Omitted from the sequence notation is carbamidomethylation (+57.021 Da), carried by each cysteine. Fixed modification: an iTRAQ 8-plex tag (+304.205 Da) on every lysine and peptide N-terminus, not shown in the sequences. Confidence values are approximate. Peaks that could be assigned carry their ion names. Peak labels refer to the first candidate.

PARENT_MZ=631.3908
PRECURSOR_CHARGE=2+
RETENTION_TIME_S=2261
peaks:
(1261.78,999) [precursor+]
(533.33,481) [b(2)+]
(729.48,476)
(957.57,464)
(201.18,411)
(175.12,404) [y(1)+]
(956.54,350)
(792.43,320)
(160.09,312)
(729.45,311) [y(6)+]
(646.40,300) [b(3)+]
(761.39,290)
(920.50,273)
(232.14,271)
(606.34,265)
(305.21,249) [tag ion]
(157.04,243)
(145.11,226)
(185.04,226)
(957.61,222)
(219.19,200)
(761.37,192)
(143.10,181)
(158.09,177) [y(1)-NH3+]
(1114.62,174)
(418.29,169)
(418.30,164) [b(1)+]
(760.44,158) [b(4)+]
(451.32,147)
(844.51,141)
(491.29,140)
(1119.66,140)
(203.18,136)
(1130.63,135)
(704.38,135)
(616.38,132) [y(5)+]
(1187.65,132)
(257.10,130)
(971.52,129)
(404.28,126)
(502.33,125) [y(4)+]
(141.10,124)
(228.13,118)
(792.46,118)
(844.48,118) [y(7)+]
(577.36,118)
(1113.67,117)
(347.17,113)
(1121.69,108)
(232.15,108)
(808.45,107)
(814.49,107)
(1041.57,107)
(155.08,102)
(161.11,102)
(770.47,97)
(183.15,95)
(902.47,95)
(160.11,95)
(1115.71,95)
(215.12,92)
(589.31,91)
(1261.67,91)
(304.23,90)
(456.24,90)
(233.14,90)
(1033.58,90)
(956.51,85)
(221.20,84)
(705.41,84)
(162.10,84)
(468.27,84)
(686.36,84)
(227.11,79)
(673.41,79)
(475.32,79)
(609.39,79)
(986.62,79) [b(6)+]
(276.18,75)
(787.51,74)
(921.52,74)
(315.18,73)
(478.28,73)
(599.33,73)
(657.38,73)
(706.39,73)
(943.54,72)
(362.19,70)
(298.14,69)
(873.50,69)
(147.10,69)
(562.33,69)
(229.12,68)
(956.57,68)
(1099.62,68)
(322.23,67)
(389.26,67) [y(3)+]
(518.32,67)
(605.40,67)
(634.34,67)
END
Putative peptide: IDLNLLTR (leaning, 75%); alternatively IDLTLLNR (doubtful, 20%)

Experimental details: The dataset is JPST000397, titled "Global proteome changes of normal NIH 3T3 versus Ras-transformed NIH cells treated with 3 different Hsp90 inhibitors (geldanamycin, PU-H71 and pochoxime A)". Material from Mus musculus was analysed. The sample: material: cultured fibroblast cells; time: 24 h treatment; medium: DMEM with 10% fetal bovine serum; mixed in run: normal NIH-3T3 and Ras-transformed NIH-3T3 cells treated with vehicle (DMSO), geldanamycin, PU-H71 or pochoxime A. Protease used: trypsin. Recorded on TripleTOF 5600.